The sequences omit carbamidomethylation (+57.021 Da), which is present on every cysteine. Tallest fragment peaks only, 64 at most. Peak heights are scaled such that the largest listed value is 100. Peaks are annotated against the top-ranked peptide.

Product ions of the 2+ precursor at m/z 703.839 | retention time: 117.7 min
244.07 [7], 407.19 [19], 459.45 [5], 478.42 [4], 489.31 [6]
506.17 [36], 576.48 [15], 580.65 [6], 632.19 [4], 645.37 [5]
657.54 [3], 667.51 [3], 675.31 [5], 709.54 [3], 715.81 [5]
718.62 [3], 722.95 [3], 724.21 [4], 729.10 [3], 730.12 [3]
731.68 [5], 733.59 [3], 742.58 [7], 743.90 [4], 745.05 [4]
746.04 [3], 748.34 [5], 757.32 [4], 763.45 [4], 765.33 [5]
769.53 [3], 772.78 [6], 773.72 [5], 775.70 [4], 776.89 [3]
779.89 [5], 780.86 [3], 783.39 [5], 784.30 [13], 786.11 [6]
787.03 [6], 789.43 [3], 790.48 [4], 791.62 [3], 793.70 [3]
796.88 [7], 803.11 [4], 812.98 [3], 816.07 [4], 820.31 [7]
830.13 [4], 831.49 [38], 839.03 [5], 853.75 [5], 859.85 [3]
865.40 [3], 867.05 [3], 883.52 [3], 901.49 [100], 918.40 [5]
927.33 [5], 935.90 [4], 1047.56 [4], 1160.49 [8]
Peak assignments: 489.31 y(4), 576.48 y(5) +S, 675.31 y(6) +V, 901.49 y(8) +PE, 244.07 b(2) +DQ, 407.19 b(3) +Y, 506.17 b(4) +V, 831.49 b(7) +PEV, 918.40 b(8) +S, 1047.56 b(9) +E, 1160.49 b(10) +L, 883.52 y(8)-H2O
Proposed sequence: DQYVPEVSELEV
Conf.: high, 99%
Molecular formula: C62H95N13O24 | Matched intensity: 52% | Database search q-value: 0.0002 | Protein: Small ribosomal subunit protein eS17A (rps1701, O42984) | Stretches of unproven order: D1-Q2, P5-E6, E11-V12

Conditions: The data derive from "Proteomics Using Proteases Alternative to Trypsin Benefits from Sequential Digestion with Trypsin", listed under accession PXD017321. The sample was obtained from Schizosaccharomyces pombe OY26. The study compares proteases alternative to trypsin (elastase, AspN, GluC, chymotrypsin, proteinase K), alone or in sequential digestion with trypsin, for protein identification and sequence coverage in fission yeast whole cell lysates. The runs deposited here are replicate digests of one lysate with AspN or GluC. Sample details: strain: oy26; material: whole cell lysate; extract: in-gel digest with AspN. Peptides were produced with Asp-N as the protease. MS instrument: LTQ Orbitrap Elite | fragmentation: CID. Fragment tolerance: 0.5 m/z.